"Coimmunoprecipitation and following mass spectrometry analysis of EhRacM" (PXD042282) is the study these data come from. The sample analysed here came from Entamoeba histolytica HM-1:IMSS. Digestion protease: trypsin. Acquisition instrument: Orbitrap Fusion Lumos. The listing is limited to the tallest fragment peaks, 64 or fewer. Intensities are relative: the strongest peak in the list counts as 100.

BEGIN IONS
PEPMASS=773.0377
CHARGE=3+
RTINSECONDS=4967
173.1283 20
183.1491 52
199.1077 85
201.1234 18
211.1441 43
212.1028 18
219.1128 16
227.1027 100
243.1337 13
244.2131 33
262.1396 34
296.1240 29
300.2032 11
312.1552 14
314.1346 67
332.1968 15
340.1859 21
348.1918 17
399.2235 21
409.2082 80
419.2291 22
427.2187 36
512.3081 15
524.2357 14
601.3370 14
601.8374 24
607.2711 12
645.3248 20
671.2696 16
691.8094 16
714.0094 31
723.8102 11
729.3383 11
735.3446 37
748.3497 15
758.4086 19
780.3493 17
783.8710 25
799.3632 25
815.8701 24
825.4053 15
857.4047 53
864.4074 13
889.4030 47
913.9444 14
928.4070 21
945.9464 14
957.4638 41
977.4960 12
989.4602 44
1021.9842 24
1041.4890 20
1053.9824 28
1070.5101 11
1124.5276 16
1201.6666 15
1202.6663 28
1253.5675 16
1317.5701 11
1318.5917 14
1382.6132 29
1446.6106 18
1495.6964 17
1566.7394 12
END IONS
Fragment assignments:
262.14 → y2
409.21 → y3
524.24 → y4
671.27 → y5
799.36 → y6
928.41 → y7
1041.49 → y8
1317.57 → y10
1446.61 → y11
723.81 → y11(2+)
780.35 → y12(2+)
815.87 → y13(2+)
889.40 → y14(2+)
945.95 → y15(2+)
989.46 → y16(2+)
1053.98 → y17(2+)
735.34 → y18(3+)
211.14 → b2
340.19 → b3
427.22 → b4
758.41 → b7
607.27 → y5-64
864.41 → y7-64
977.50 → y8-64
1124.53 → y9-64
1253.57 → y10-64
1382.61 → y11-64
691.81 → y11-64(2+)
1495.70 → y12-64
748.35 → y12-64(2+)
1566.74 → y13-64
783.87 → y13-64(2+)
857.40 → y14-64(2+)
913.94 → y15-64(2+)
957.46 → y16-64(2+)
1021.98 → y17-64(2+)
183.15 → a2
399.22 → a4
296.12 → internal PES-18
314.13 → internal PES
332.20 → internal IFA
348.19 → internal SIF
419.23 → internal SIFA
645.32 → internal PESIFA
Peptide matches:
#1 LPESIFAIEEM[+15.9949]LEKM[+15.9949]DFDK [99%]
Modifications: oxidation on M11 and oxidation on M15 | Formula: C103H161N21O35S2 | Calculated monoisotopic mass: 2316.0905 Da | Mass error: +0.3 ppm | Matched intensity: 69% | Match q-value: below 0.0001 | Taxon: Entamoeba histolytica | Precursor neutral mass: 2316.091 Da | Residues whose order the peaks leave open: E10-M11, D18-K19